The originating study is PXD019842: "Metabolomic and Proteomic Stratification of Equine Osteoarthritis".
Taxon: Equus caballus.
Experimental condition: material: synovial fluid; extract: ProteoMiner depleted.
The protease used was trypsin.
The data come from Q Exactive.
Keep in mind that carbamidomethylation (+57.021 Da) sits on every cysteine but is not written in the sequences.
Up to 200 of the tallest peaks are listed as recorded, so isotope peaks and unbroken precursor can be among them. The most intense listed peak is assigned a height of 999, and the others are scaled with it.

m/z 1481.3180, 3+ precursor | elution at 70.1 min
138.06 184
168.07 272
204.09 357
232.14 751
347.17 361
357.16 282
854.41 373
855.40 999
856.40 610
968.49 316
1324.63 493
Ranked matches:
* QMLCTCLGNGVSCQETAVTQTYGGNSNGEPCVLPFTYN[Deamidated]GR: uncertain
Neutral mass: 4440.932 Da
Annotated peaks:
232.14 → y2
347.17 → y3
357.16 → internal-PCV
855.40 → y7
856.40 → y7 isotope
968.49 → y8
1324.63 → y11